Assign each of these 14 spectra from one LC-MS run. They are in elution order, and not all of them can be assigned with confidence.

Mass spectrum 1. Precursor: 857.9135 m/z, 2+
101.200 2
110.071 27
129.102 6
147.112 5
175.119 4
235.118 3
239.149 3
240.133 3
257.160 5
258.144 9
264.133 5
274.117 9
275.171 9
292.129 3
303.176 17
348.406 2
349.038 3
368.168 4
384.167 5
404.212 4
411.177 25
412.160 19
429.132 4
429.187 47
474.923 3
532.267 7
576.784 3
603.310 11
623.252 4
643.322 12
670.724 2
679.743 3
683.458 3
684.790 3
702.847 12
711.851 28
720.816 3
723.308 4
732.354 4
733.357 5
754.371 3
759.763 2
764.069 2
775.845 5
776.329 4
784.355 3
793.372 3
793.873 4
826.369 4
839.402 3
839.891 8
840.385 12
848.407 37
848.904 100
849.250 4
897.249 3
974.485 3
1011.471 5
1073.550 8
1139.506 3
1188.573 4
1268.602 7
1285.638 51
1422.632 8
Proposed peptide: QYHPDVNKEAGAEQK at M+1
P(correct): 99%
Runners-up: none
Theoretical neutral mass: 1712.8118 Da; Intensity explained: 81%; Bonds covered: 12 of 14; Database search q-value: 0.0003
Peak labels:
110.071  H immonium
129.102  y1-H2O
147.112  y1
235.118  int(HP)
257.160  y2-H2O
258.144  y2-NH3
264.133  a2
274.117  b2-H2O
275.171  y2
292.129  b2
404.212  y3
411.177  b3-H2O
412.160  b3-NH3
429.187  b3
532.267  y5
603.310  y6
623.252  b5-H2O
643.322  y12 2+
702.847  y13-H2O 2+
711.851  y13 2+
723.308  b6-NH3
732.354  y7
733.357  y7 M+1
775.845  b14-NH3 2+
784.355  b14 2+
793.372  y14 2+
793.873  y14 2+ M+1
848.407  p-H2O 2+
848.904  p-NH3 2+
974.485  y9
1073.550  y10
1188.573  y11
1268.602  y12-NH3
1285.638  y12
1422.632  b13-NH3

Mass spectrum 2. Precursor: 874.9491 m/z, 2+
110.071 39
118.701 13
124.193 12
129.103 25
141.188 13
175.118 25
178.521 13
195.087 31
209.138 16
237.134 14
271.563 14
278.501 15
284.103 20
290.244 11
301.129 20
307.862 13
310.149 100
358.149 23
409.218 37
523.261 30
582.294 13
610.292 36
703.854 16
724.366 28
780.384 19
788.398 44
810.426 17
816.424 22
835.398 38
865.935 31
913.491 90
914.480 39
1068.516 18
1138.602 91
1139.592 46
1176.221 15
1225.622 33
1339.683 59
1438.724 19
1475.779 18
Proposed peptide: TAHVNSPQPPPVAYNR at M+1
P(correct): 99%
Runners-up: none
Theoretical neutral mass: 1746.8802 Da; Intensity explained: 63%; Bonds covered: 9 of 15; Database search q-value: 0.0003; Protein match: BAT2 N-terminal domain-containing protein (AXG93_1487s1160, A0A176WN51); Position in protein: 1640-1655
Peak labels:
110.071  H immonium
175.118  y1
209.138  int(HV-CO)
237.134  int(HV)
310.149  b3
409.218  b4
523.261  b5
582.294  a6
610.292  b6
788.398  y14 2+
816.424  y7
835.398  b8
865.935  p-NH3 2+
913.491  y8
1138.602  y10
1225.622  b12
1339.683  y12
1438.724  y13

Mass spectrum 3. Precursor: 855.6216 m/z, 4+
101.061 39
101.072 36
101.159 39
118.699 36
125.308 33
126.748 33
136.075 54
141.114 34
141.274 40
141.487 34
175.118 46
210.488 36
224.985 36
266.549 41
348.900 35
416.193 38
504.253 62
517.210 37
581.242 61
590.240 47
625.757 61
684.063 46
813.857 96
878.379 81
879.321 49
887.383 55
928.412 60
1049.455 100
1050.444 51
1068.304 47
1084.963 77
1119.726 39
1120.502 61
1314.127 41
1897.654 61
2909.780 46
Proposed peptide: MRDAEM[Oxidation]ETAQAAGGEVEGGEQNGGSAEHVANGSR at M+1
P(correct): 30%
Runners-up: M[Oxidation]RDAEMETAQAAGGEVEGGEQNGGSAEHVANGSR at M+1 - 30%
Localization is not certain.
Peak labels for the leading candidate:
175.118  y1
416.193  y4-NH3
504.253  y5
517.210  b9-H2O 2+
581.242  b10-H2O 2+
590.240  b10 2+
625.757  b11 2+
813.857  y17 2+
878.379  y18 2+
879.321  b7
1049.455  y22 2+
1084.963  y23 2+
1120.502  y24 2+

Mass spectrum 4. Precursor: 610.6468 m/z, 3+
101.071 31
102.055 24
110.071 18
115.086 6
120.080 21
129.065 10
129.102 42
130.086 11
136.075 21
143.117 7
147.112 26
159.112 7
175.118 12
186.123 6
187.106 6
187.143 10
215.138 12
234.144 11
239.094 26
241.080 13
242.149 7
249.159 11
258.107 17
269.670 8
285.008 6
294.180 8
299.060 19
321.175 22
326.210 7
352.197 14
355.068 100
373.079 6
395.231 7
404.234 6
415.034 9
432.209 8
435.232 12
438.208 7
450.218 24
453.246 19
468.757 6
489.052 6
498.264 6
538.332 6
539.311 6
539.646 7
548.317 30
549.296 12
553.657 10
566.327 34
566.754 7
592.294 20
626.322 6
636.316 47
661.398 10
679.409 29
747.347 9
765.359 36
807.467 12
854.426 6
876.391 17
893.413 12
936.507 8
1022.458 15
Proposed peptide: TLHTIIQEQESVESSK at M+1
P(correct): 99%
Runners-up: none
Theoretical neutral mass: 1827.9214 Da; Intensity explained: 62%; Bonds covered: 13 of 15; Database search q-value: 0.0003
Peak labels:
101.071  Q immonium
102.055  E immonium
110.071  H immonium
129.102  y1-H2O
130.086  y1-NH3
147.112  y1
159.112  int(SV-CO)
187.106  int(SV)
187.143  a2
215.138  b2
234.144  y2
242.149  int(IQ)
258.107  int(QE)
321.175  y3
352.197  b3
395.231  b7-H2O 2+
404.234  b7 2+
432.209  y4-H2O
435.232  b4-H2O
438.208  y8-H2O 2+
450.218  y4
453.246  b4
468.757  b8 2+
538.332  a5
548.317  b5-H2O
566.327  b5
566.754  y10-H2O 2+
636.316  y6
661.398  b6-H2O
679.409  b6
747.347  y7-H2O
765.359  y7
807.467  b7
876.391  y8-NH3
893.413  y8
936.507  b8
1022.458  y9

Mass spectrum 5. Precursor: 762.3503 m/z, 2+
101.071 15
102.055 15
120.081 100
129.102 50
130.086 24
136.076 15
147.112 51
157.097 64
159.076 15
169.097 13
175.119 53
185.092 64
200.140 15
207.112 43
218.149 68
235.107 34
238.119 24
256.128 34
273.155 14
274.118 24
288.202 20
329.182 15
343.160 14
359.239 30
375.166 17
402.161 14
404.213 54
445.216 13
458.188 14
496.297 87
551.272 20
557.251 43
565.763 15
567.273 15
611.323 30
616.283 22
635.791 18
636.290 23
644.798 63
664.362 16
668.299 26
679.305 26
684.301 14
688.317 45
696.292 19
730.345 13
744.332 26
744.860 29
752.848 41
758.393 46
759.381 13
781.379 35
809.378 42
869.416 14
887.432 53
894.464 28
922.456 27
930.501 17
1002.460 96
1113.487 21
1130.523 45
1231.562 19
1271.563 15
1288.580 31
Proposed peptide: FSGTQDEFDHALR at M+1
P(correct): 99%
Runners-up: none
Theoretical neutral mass: 1521.6848 Da; Intensity explained: 56%; Bonds covered: 12 of 12; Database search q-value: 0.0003
Peak labels:
101.071  Q immonium
102.055  E immonium
120.081  F immonium
159.076  int(GT)
175.119  y1
207.112  a2
235.107  b2
274.118  b3-H2O
288.202  y2
359.239  y3
375.166  b4-H2O
402.161  int(GTQD)
496.297  y4
557.251  y9-NH3 2+
565.763  y9 2+
611.323  y5
616.283  y10 2+
635.791  y11-H2O 2+
636.290  y11-NH3 2+
644.798  y11 2+
679.305  y12-H2O 2+
688.317  y12 2+
752.848  p-H2O 2+
758.393  y6
869.416  y7-H2O
887.432  y7
1002.460  y8
1113.487  y9-NH3
1130.523  y9
1231.562  y10
1271.563  y11-NH3
1288.580  y11

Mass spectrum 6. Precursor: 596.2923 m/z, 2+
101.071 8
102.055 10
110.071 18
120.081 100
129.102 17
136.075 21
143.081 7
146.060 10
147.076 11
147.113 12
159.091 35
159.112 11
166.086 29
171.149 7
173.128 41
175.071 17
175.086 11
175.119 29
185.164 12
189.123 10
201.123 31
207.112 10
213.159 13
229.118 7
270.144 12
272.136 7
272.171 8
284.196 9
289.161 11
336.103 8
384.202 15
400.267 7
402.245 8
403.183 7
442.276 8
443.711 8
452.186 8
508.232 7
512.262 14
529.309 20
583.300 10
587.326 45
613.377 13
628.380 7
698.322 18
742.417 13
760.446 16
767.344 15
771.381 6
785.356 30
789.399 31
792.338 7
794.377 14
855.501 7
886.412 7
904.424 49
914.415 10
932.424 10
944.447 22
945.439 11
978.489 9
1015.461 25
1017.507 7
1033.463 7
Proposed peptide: SSIDW[Oxidation]GQINR
P(correct): 90%
Runners-up: none
Theoretical neutral mass: 1190.5680 Da; Precursor mass error: +1.7 ppm; Intensity explained: 28%; Bonds covered: 7 of 9; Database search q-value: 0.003; Protein match: Uncharacterized protein (AXG93_2587s1150, A0A176WQK5); Position in protein: 367-376
Peak labels:
101.071  Q immonium
147.076  a2
159.091  W immonium
175.071  b2
175.119  y1
270.144  b3-H2O
272.136  y2-NH3
289.161  y2
402.245  y3
403.183  b4
443.711  y7-H2O 2+
587.326  y5
789.399  y6
904.424  y7
1017.507  y8

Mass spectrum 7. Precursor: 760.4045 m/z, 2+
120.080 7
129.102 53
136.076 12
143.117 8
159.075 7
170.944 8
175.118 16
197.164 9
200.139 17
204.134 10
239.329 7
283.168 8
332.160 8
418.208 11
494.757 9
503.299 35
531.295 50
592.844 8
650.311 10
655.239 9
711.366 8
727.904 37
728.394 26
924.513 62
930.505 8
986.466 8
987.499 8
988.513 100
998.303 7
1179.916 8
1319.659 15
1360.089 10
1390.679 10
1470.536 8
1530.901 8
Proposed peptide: KASMIPLQM[Oxidation]ELGGK at M+1
P(correct): 90%
Runners-up: none
Theoretical neutral mass: 1517.7946 Da; Intensity explained: 68%; Bonds covered: 6 of 13; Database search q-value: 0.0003
Peak labels:
129.102  y1-H2O
200.139  b2
204.134  y2
332.160  int(SMI)
418.208  b4
494.757  y9 2+
503.299  a5
531.295  b5
650.311  y6
727.904  p-CH4SO 2+
924.513  y9-CH4SO
988.513  y9
1319.659  y12
1390.679  y13

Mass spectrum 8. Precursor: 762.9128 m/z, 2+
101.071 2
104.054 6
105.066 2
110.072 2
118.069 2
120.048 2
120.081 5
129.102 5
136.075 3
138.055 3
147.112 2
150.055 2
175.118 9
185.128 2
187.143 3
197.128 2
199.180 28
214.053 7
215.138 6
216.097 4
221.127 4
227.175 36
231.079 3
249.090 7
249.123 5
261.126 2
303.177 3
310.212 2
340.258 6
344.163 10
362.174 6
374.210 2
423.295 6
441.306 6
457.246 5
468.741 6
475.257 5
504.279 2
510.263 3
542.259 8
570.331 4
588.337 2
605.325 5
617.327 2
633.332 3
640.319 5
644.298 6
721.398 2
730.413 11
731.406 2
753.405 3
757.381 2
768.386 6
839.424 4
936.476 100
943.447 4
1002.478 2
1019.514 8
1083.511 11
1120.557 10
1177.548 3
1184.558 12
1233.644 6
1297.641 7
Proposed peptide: LILTM[Oxidation]PAYTSLER at M+1
P(correct): 99%
Runners-up: none
Theoretical neutral mass: 1522.8065 Da; Intensity explained: 80%; Bonds covered: 9 of 12; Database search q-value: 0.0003; Protein match: Tryptophan synthase beta chain-like PALP domain-containing protein (AXG93_2543s1100, A0A176VML6); Position in protein: 152-164
Peak labels:
104.054  M immonium
136.075  Y immonium
175.118  y1
187.143  int(LT-CO)
197.128  int(LT-H2O)
199.180  a2
215.138  int(LT)
227.175  b2
231.079  int(TM[Oxidation]-H2O)
249.090  int(TM[Oxidation])
340.258  b3
344.163  int(LTM[Oxidation]-H2O)
362.174  int(LTM[Oxidation])
423.295  b4-H2O
441.306  b4
468.741  y8 2+
475.257  int(ILTM[Oxidation])
504.279  y4
510.263  y9-CH4SO 2+
542.259  y9 2+
570.331  b5-H2O
588.337  b5
605.325  y5
640.319  y11-H2O 2+
730.413  p-CH4SO 2+
753.405  p-H2O 2+
768.386  y6
839.424  y7
936.476  y8
1019.514  y9-CH4SO
1083.511  y9
1120.557  y10-CH4SO
1184.558  y10
1233.644  y11-CH4SO
1297.641  y11

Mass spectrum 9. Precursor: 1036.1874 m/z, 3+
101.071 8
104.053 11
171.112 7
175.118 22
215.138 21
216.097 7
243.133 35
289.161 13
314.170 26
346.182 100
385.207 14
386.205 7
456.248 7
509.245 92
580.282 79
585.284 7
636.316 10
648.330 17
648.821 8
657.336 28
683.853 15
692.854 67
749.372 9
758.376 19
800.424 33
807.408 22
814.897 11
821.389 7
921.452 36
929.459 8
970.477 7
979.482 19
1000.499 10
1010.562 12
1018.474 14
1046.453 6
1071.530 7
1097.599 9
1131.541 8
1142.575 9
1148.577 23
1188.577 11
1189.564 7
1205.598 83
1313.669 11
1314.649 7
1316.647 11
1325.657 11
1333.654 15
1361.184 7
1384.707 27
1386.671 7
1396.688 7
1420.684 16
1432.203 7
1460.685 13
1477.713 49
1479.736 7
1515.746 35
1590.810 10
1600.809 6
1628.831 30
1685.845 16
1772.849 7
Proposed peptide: LEAAATSRPLSSEAMLGSQGLNNNLAYGNR at M+1
P(correct): 99%
Runners-up: none
Theoretical neutral mass: 3104.5309 Da; Intensity explained: 90%; Bonds covered: 22 of 29; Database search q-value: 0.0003
Peak labels:
101.071  Q immonium
104.053  M immonium
171.112  int(LG)
175.118  y1
215.138  a2
216.097  int(SQ)
243.133  b2
289.161  y2
314.170  b3
346.182  y3
385.207  b4
386.205  int(LGSQ)
456.248  b5
509.245  y4
580.282  y5
585.284  int(PLSSEA)
648.330  b13-H2O 2+
648.821  b13-NH3 2+
657.336  b13 2+
683.853  b14-H2O 2+
692.854  b14 2+
749.372  b15-H2O 2+
758.376  b15 2+
800.424  b8
807.408  y7
921.452  y8
970.477  b20-H2O 2+
979.482  b20 2+
1010.562  b10
1018.474  y9-NH3
1097.599  b11
1131.541  y10-NH3
1148.577  y10
1188.577  y11-NH3
1205.598  y11
1313.669  b13
1325.657  y25 2+
1333.654  y12
1384.707  b14
1396.688  y27 2+
1420.684  y13
1432.203  y28 2+
1460.685  y14-NH3
1477.713  y14
1515.746  b15
1590.810  y15
1628.831  b16
1685.845  b17

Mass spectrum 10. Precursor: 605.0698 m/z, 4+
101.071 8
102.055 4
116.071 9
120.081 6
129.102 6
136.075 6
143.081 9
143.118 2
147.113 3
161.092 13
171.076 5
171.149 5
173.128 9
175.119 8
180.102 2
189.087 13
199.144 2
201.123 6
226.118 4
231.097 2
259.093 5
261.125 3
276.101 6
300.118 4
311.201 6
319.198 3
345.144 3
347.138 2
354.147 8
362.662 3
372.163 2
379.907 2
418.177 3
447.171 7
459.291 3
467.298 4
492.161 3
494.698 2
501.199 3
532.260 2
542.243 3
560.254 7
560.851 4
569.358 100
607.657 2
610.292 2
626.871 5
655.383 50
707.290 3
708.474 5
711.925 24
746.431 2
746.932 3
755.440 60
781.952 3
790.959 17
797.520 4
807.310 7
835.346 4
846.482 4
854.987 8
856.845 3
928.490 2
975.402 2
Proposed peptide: STEEIM[Oxidation]QASLGDPSRPLLLSVR at M+2
P(correct): 99%
Runners-up: none
Theoretical neutral mass: 2414.2475 Da; Intensity explained: 76%; Bonds covered: 12 of 21; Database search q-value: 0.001
Peak labels:
101.071  Q immonium
102.055  E immonium
161.092  a2
171.076  b2-H2O
173.128  int(SL-CO)
175.119  y1
189.087  b2
201.123  int(SL)
231.097  int(TE)
259.093  int(EE)
261.125  int(IM[Oxidation])
276.101  int(M[Oxidation]Q)
300.118  b3-H2O
347.138  int(M[Oxidation]QA)
379.907  y10 3+
447.171  b4
532.260  a5
542.243  b5-H2O
560.254  b5
569.358  y10 2+
626.871  y11 2+
655.383  y12 2+
707.290  b6
711.925  y13 2+
746.431  y14-H2O 2+
746.932  y14-NH3 2+
755.440  y14 2+
781.952  y15-H2O 2+
790.959  y15 2+
797.520  y7
835.346  b7
846.482  y16-NH3 2+
854.987  y16 2+
975.402  b9-H2O

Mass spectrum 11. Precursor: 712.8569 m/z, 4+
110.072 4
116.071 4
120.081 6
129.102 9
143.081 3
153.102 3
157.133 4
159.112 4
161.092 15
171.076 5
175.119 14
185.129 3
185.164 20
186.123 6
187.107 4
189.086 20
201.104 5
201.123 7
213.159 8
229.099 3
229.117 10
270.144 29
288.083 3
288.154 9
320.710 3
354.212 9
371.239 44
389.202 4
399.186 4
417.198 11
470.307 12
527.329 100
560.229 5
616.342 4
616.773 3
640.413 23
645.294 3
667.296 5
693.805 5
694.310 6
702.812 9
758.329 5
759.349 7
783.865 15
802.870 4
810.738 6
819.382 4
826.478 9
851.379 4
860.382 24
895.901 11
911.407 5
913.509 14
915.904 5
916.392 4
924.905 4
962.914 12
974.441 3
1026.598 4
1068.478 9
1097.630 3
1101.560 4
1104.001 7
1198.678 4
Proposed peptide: TSVEPMGEESDHVHITALSDALGVPVR at M+2
P(correct): 99%
Runners-up: none
Theoretical neutral mass: 2845.3916 Da; Intensity explained: 68%; Bonds covered: 15 of 26; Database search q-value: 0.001
Peak labels:
110.072  H immonium
157.133  int(AL-CO)
159.112  int(SV-CO)
161.092  a2
171.076  b2-H2O
175.119  y1
185.129  int(AL)
186.123  y3 2+
187.107  int(SV)
189.086  b2
201.104  int(PM-CO)
201.123  int(LS)
229.099  int(PM)
229.117  int(VE)
270.144  b3-H2O
288.154  b3
320.710  y6 2+
354.212  y3-NH3
371.239  y3
389.202  a4
399.186  b4-H2O
417.198  b4
470.307  y4
527.329  y5
640.413  y6
645.294  b6
810.738  y23 3+
826.478  y8
913.509  y9
1026.598  y10
1068.478  b20 2+
1097.630  y11
1101.560  y21 2+
1104.001  b21 2+
1198.678  y12

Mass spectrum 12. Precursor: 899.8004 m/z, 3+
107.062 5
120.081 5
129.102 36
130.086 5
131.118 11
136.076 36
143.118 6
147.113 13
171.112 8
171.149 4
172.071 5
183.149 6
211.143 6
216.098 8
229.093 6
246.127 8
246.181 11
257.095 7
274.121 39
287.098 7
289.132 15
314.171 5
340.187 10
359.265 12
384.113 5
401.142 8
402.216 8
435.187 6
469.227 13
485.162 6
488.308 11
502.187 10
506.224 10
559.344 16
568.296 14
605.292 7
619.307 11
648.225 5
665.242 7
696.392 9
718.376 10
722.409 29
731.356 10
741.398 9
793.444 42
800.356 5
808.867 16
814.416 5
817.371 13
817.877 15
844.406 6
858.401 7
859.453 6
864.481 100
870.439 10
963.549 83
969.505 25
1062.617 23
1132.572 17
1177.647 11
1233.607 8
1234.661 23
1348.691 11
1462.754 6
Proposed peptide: LC[Carbamidomethyl]KPLEEVYTNNGDVVAAYAEIVK at M+2
P(correct): 90%
Runners-up: none
Theoretical neutral mass: 2694.3575 Da; Intensity explained: 85%; Bonds covered: 20 of 23; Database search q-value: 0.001; Protein match: Serine protease EDA2 (AXG93_685s1100, A0A176WHN4); Position in protein: 309-332
Peak labels:
129.102  y1-H2O
130.086  y1-NH3
136.076  Y immonium
143.118  int(VA-CO)
147.113  y1
171.112  int(VA)
172.071  int(NG)
183.149  int(PL-CO)
211.143  int(PL)
216.098  int(TN)
229.093  int(NN)
246.127  a2
246.181  y2
274.121  b2
287.098  int(NGD)
289.132  int(C[Carbamidomethyl]K)
314.171  int(DVV)
340.187  int(PLE)
359.265  y3
401.142  int(NNGD)
402.216  b3
435.187  int(AYAE)
469.227  int(PLEE)
488.308  y4
559.344  y5
568.296  int(PLEEV)
722.409  y6
731.356  b12 2+
741.398  b6
793.444  y7
808.867  b14-NH3 2+
817.371  b14 2+
817.877  b14 2+ M+1
858.401  b15-NH3 2+
864.481  y8
870.439  b7
963.549  y9
969.505  b8
1062.617  y10
1132.572  b9
1177.647  y11
1233.607  b10
1234.661  y12
1348.691  y13
1462.754  y14

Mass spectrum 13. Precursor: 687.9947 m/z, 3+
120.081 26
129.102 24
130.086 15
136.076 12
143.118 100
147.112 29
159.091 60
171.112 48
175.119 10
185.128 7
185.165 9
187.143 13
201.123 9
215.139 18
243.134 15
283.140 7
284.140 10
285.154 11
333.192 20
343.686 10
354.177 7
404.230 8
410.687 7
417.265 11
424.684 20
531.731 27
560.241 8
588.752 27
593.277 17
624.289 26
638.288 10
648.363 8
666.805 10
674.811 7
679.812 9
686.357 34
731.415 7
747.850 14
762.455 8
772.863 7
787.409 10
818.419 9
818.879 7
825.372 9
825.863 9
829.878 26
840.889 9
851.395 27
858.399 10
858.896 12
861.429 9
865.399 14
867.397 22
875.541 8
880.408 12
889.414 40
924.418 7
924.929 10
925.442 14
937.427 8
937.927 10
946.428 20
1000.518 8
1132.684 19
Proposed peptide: GINPWIEVDGGVTPANAWK plus a calcium ion in place of two protons (+37.947 Da), site not determined
P(correct): 90%
Runners-up: none
Peak labels:
129.102  y1-H2O
130.086  y1-NH3
143.118  a2
147.112  y1
159.091  W immonium
171.112  b2
201.123  int(VT)
283.140  int(PAN)
284.140  int(PW)
285.154  b3
333.192  y2
343.686  y6 2+
354.177  int(PANA)
404.230  y3
593.277  y16 3+
686.357  y6
747.850  y14 2+
787.409  y7
840.889  y15 2+
880.408  y16-H2O 2+
889.414  y16 2+
937.427  y17-H2O 2+
937.927  y17-NH3 2+
946.428  y17 2+
1000.518  y10

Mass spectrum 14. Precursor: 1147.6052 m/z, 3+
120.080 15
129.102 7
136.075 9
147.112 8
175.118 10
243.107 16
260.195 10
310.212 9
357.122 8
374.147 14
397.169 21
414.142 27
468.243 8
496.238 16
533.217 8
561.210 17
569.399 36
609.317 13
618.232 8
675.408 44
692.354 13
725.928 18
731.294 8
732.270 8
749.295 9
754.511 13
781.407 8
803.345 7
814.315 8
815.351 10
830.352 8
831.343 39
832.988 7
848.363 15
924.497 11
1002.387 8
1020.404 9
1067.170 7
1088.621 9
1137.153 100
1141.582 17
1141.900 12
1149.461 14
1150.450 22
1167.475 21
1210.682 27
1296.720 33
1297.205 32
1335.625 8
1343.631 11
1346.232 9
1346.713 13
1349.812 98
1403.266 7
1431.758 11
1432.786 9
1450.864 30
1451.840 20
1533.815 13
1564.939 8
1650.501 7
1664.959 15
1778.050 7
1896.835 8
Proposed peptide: QNMGFGNVGDFPPSDVLTLTPEQLQGKPVLLK at M+1
P(correct): 99%
Runners-up: none
Theoretical neutral mass: 3438.7857 Da; Intensity explained: 80%; Bonds covered: 17 of 31; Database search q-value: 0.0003; Protein match: PITH domain-containing protein (AXG93_1992s1020, A0A176VJ70); Position in protein: 92-123
Peak labels:
120.080  F immonium
129.102  y1-H2O
147.112  y1
243.107  b2
260.195  y2
310.212  int(PVL)
357.122  b3-NH3
374.147  b3
397.169  int(PPSD)
414.142  b4-NH3
468.243  int(PEQL)
496.238  int(PPSDV)
561.210  b5-NH3
569.399  y5
609.317  int(PPSDVL)
618.232  b6-NH3
675.408  y12 2+
725.928  y13 2+
731.294  b7-H2O
732.270  b7-NH3
749.295  b7
754.511  y7
830.352  b8-H2O
831.343  b8-NH3
832.988  y15 2+
848.363  b8
1002.387  b10-H2O
1020.404  b10
1088.621  y20 2+
1137.153  y21 2+
1141.582  p-NH3 3+
1149.461  b11-H2O
1150.450  b11-NH3
1167.475  b11
1210.682  y22 2+
1296.720  y24 2+
1346.232  y25 2+
1349.812  y12
1403.266  y26 2+
1431.758  y27 2+
1450.864  y13
1533.815  y29 2+
1664.959  y15
1778.050  y16

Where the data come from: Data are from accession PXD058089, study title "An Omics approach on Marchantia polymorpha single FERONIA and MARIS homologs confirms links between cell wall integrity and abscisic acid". Material from Marchantia polymorpha was analysed. Sample conditions: run type: fraction series; material: thallus with rhizoids; pooled conditions: Tak-1, Tak-2, Mpfer-1, Mpmri-1; extract: strong cation exchange fractionation; fraction: SCX fraction 8. Enzymatic digestion was performed using trypsin. Instrument: Q Exactive Plus, HCD.